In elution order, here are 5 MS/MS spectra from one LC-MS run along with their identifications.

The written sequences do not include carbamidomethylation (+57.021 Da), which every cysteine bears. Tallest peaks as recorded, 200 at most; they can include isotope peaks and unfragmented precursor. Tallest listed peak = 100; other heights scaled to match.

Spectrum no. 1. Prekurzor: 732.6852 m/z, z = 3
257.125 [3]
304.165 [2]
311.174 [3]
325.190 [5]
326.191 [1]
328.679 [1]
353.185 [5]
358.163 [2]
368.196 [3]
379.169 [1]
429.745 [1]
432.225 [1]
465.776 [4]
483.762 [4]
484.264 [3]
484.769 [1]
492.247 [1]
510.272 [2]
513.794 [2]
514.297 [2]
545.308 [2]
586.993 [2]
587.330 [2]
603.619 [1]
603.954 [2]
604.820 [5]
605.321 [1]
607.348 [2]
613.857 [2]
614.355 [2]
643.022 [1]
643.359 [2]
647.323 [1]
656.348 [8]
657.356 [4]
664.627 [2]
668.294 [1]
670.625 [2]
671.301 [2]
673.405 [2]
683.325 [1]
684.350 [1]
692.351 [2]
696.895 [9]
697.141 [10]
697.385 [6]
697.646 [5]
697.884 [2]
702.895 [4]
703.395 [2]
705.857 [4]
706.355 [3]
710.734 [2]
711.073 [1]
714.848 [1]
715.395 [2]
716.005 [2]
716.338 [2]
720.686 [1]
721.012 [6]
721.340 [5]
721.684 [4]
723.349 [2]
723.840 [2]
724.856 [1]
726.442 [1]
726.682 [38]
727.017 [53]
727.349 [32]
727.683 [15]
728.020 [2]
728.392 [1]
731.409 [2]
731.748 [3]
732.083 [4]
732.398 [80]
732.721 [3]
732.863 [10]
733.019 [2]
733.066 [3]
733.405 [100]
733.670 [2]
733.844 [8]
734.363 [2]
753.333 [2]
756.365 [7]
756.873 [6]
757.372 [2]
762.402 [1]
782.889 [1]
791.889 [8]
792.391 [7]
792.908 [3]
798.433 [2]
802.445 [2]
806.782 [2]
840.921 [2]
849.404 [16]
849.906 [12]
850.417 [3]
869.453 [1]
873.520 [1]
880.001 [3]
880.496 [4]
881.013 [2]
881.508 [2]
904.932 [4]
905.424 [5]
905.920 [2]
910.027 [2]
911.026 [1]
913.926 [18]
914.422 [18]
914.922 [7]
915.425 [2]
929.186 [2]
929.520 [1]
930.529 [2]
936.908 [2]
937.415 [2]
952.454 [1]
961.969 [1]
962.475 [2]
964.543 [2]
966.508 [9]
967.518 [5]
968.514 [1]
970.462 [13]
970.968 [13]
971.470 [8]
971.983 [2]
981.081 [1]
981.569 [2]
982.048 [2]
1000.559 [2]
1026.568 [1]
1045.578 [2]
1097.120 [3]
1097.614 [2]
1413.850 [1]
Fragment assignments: 257.13 b(2)+, 304.17 y(2)+, 353.19 b(3)-NH3+, 358.16 IED internal, 432.23 y(3)+, 465.78 y(7)++, 545.31 y(4)+, 604.82 y(9)++, 605.32 y(9)++ M+1, 668.29 b(6)-NH3+, 673.41 y(5)+, 705.86 y(11)++, 706.36 y(11)++ M+1, 726.68 p-H2O+++, 727.02 p-H2O+++ M+1, 727.35 p-H2O+++ M+2, 727.68 p-H2O+++ M+3, 753.33 b(13)-H2O++, 756.37 y(12)++, 756.87 y(12)++ M+1, 757.37 y(12)++ M+2, 782.89 y(13)-H2O++, 791.89 y(13)++, 792.39 y(13)++ M+1, 802.45 y(6)+, 849.40 y(14)++, 849.91 y(14)++ M+1, 904.93 y(15)-H2O++, 913.93 y(15)++, 914.42 y(15)++ M+1, 914.92 y(15)++ M+2, 915.43 y(15)++ M+3, 930.53 y(7)+, 961.97 y(16)-NH3++, 962.48 y(16)-NH3++ M+1, 970.46 y(16)++, 970.97 y(16)++ M+1, 971.47 y(16)++ M+2, 1045.58 y(8)+
First choice: QQIEDATSDYDKEKLQER
Confidence: 99%
Formula: C91H146N26O37 | Monoisotopic mass: 2195.0342 Da | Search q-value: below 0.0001

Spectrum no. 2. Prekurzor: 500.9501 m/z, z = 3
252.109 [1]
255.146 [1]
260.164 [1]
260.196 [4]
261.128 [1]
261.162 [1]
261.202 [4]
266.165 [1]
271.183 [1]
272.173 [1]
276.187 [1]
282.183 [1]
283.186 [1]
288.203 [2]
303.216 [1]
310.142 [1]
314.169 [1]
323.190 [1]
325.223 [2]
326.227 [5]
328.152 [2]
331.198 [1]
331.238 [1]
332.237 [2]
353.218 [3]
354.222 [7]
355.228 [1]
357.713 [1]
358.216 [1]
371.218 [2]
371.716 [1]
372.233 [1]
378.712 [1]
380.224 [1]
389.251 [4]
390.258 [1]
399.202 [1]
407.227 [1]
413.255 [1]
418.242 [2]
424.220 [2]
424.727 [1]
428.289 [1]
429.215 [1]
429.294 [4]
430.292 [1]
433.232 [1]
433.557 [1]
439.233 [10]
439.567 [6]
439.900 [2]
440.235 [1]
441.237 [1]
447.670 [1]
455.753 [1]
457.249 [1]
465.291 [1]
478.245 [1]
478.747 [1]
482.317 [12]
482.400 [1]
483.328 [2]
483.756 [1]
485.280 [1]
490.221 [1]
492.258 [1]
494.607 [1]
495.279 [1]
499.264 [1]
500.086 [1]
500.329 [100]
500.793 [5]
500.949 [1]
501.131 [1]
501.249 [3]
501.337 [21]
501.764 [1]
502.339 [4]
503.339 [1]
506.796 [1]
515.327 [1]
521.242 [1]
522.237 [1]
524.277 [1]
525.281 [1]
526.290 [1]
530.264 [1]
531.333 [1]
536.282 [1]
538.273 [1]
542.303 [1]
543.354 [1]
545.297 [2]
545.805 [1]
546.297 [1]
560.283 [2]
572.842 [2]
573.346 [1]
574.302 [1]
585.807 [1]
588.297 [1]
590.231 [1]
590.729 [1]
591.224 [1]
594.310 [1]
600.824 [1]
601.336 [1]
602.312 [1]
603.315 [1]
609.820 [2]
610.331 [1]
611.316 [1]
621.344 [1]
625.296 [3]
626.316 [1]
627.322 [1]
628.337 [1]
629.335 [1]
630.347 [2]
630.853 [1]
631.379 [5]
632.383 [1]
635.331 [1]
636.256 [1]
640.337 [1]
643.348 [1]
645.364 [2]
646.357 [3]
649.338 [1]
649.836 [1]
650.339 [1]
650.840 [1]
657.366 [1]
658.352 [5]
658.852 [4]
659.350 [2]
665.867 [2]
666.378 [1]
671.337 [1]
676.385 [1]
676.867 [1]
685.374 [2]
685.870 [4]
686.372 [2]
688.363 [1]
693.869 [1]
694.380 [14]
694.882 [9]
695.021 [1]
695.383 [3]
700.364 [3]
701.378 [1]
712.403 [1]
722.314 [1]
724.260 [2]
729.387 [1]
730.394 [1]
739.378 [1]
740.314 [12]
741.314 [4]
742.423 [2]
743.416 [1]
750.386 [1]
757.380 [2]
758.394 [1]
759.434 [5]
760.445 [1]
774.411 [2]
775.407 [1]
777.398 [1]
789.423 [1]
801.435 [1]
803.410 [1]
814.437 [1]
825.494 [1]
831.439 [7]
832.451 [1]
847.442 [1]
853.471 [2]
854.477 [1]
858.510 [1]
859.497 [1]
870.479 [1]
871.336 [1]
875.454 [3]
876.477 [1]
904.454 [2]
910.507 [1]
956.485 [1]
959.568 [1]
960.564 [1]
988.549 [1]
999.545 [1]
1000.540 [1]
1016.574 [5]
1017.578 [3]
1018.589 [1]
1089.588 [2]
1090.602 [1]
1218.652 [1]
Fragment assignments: 288.20 y(2)+, 371.22 y(6)-H2O++, 371.72 y(6)-H2O++ M+1, 380.22 y(6)++, 389.25 y(3)+, 390.26 y(3)+ M+1, 485.28 b(5)+, 495.28 p-NH3+++, 500.95 p+++, 524.28 b(6)-H2O+, 525.28 b(6)-H2O+ M+1, 542.30 b(6)+, 572.84 y(10)++, 573.35 y(10)++ M+1, 621.34 y(11)-H2O++, 626.32 b(7)-NH3+, 630.35 y(11)++, 630.85 y(11)++ M+1, 631.38 y(5)+, 632.38 y(5)+ M+1, 643.35 b(7)+, 657.37 y(12)-NH3++, 665.87 y(12)++, 685.37 y(13)-H2O++, 685.87 y(13)-NH3++, 686.37 y(13)-NH3++ M+1, 694.38 y(13)++, 694.88 y(13)++ M+1, 695.38 y(13)++ M+2, 742.42 b(8)+, 759.43 y(6)+, 858.51 y(7)+, 870.48 b(9)+, 959.57 y(8)+, 960.56 y(8)+ M+1, 999.55 y(9)-NH3+, 1000.54 y(9)-NH3+ M+1, 1016.57 y(9)+, 1017.58 y(9)+ M+1, 1018.59 y(9)+ M+2
First choice: IGADKGTVQEITLR
Confidence: 99%
Formula: C64H113N19O22 | Monoisotopic mass: 1499.8308 Da | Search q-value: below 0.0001

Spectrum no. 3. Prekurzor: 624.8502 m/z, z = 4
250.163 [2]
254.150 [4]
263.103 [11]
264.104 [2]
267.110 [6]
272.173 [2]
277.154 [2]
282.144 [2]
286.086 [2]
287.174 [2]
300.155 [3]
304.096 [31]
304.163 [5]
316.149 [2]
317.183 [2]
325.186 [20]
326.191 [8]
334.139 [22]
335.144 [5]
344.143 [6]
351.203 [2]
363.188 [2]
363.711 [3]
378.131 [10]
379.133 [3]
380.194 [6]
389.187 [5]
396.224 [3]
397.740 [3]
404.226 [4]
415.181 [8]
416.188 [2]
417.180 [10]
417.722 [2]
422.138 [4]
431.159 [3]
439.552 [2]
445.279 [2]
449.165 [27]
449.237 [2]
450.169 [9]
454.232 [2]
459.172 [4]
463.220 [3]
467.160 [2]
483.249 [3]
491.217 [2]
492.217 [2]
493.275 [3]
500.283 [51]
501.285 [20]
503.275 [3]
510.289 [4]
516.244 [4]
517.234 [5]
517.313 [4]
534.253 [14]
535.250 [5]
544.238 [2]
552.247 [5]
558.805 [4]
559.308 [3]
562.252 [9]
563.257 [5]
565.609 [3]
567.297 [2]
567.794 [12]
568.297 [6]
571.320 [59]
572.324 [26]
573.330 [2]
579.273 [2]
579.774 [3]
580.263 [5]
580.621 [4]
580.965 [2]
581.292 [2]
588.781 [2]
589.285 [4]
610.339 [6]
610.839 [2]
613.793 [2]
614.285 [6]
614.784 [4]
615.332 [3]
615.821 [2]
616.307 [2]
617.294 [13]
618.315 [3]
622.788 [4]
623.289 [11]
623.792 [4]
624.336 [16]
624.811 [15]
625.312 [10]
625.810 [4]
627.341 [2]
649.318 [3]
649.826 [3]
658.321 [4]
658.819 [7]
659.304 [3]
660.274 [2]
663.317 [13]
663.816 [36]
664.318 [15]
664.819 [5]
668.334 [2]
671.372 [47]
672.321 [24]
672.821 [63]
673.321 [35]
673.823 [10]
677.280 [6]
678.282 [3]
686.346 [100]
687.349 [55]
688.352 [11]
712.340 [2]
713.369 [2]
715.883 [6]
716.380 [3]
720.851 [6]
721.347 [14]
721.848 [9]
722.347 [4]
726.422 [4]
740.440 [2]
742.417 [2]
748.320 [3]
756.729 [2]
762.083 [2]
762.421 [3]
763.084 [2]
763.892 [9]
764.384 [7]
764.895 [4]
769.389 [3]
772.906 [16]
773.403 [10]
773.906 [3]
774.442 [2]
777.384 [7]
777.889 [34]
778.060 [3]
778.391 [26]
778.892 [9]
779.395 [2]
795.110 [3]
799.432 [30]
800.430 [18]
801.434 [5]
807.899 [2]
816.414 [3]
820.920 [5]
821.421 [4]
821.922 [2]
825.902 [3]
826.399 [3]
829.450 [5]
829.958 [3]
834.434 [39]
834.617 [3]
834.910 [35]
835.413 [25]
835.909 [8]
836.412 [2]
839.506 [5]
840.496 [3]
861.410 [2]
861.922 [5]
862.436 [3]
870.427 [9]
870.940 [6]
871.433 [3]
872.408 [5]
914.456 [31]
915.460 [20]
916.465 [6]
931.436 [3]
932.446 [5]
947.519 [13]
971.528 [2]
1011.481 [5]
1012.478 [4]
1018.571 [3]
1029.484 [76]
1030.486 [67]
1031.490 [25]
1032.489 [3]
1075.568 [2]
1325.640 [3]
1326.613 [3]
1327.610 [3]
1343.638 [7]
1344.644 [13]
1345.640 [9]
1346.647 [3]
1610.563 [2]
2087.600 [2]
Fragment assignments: 363.19 y(3)+, 363.71 b(6)++, 558.81 y(10)++, 559.31 y(10)++ M+1, 715.88 y(13)++, 716.38 y(13)++ M+1, 726.42 b(6)+, 762.08 y(20)+++, 762.42 y(20)+++ M+1, 763.89 y(14)-H2O++, 772.91 y(14)++, 773.40 y(14)++ M+1, 773.91 y(14)++ M+2, 795.11 y(21)+++, 829.45 y(15)++, 829.96 y(15)++ M+1, 839.51 b(7)+, 971.53 y(8)-NH3+
First choice: IVKQEQILNSNIAGRDQLIDTK
Confidence: 90%
Formula: C107H186N32O36 | Monoisotopic mass: 2495.3708 Da | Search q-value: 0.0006
Likely interfering peptide: AFDDLDAPVER, charge 2, m/z 624.30; its peaks: 304.16 y(2)+, 334.14 b(3)+, 449.17 b(4)+, 500.28 y(4)+, 562.25 b(5)+, 571.32 y(5)+, 677.28 b(6)+, 686.35 y(6)+, 748.32 b(7)+, 799.43 y(7)+, 914.46 y(8)+, 1029.48 y(9)+

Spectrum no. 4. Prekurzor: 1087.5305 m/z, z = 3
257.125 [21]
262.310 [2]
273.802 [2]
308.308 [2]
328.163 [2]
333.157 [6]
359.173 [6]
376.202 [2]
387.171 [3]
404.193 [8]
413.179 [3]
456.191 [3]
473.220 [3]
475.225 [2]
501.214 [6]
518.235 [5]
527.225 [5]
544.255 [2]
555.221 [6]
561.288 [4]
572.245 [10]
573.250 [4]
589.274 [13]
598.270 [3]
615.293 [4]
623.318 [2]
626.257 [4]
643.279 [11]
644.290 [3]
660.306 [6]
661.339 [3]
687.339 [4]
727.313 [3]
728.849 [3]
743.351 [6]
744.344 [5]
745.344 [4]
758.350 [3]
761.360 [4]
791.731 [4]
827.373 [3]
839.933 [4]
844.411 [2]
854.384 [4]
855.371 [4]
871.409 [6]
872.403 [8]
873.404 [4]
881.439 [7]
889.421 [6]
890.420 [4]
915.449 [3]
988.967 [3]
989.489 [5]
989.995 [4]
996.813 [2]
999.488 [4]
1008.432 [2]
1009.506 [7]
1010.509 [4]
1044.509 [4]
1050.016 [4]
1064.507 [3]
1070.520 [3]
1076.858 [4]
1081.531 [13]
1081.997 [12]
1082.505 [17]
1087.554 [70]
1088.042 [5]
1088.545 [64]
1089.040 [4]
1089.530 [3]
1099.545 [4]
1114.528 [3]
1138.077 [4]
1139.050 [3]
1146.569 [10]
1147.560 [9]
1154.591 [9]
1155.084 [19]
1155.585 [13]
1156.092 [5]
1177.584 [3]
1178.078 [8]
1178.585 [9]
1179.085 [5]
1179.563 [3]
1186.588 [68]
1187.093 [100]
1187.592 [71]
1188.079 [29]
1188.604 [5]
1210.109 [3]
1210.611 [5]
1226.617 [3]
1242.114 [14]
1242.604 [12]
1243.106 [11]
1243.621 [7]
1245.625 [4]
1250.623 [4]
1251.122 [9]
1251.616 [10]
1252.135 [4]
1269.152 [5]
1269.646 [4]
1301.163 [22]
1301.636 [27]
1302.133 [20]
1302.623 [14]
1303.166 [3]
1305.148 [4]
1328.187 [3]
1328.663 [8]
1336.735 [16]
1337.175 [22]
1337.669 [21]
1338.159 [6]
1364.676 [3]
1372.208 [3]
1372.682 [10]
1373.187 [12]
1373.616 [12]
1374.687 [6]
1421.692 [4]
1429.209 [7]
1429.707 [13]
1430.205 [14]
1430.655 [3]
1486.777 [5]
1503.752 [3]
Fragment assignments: 257.13 b(3)+, 333.16 NAF internal, 376.20 a(4)+, 387.17 b(4)-NH3+, 404.19 b(4)+, 501.21 b(5)-NH3+, 518.24 b(5)+, 572.25 b(6)-NH3+, 573.25 b(6)-NH3+ M+1, 589.27 b(6)+, 623.32 y(11)++, 643.28 b(7)-NH3+, 660.31 b(7)+, 661.34 y(6)+, 687.34 y(12)++, 743.35 b(8)-H2O+, 744.34 b(8)-NH3+, 745.34 b(8)-NH3+ M+1, 761.36 b(8)+, 871.41 b(9)-H2O+, 872.40 b(9)-NH3+, 873.40 b(9)-NH3+ M+1, 881.44 y(8)+, 889.42 b(9)+, 890.42 b(9)+ M+1, 915.45 y(17)++, 988.97 y(18)++, 1009.51 y(9)+, 1010.51 y(9)+ M+1, 1044.51 y(19)-NH3++, 1081.53 y(20)++, 1099.55 b(11)+, 1138.08 y(21)++, 1146.57 y(10)+, 1154.59 y(22)-CH4SO++, 1155.08 y(22)-CH4SO++ M+1, 1155.59 y(22)-CH4SO++ M+2, 1156.09 y(22)-CH4SO++ M+3, 1177.58 y(22)-H2O++, 1178.08 y(22)-NH3++, 1178.59 y(22)-NH3++ M+1, 1179.09 y(22)-NH3++ M+2, 1186.59 y(22)++, 1187.09 y(22)++ M+1, 1187.59 y(22)++ M+2, 1210.11 b(24)-H2O++, 1210.61 b(24)-H2O++ M+1, 1242.11 y(23)-NH3++, 1245.63 y(11)+, 1250.62 y(23)++, 1251.12 y(23)++ M+1, 1251.62 y(23)++ M+2, 1269.15 y(24)-CH4SO++, 1269.65 y(24)-CH4SO++ M+1, 1301.16 y(24)++, 1372.21 y(26)++, 1429.21 y(27)++, 1429.71 y(27)++ M+1, 1430.21 y(27)++ M+2, 1486.78 y(13)+
First choice: ANAFNAATQPLGQM(ox)ANSAIQVHQGYSQAEVK
Confidence: 99%
Formula: C139H218N42O47S | Monoisotopic mass: 3259.5680 Da | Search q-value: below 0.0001

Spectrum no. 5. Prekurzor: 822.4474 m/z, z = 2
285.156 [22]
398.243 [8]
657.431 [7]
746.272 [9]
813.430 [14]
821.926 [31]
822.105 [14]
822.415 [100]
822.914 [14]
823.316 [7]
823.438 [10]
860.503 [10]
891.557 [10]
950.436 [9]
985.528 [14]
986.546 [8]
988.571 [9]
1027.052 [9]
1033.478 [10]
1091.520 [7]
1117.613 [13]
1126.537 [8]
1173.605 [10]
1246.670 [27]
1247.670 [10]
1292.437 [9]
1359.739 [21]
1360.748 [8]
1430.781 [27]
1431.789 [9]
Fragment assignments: 285.16 b(3)+, 398.24 b(4)+, 860.50 y(8)+, 988.57 y(9)+, 1117.61 y(10)+, 1359.74 y(12)+, 1360.75 y(12)+ M+1, 1430.78 y(13)+, 1431.79 y(13)+ M+1
First choice: NVALEEQAVETLLSK
Confidence: 90%
Formula: C71H122N18O26 | Monoisotopic mass: 1642.8778 Da | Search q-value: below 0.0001

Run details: Protease: trypsin. Note that the data were acquired on Orbitrap Exploris 480 with HCD fragmentation.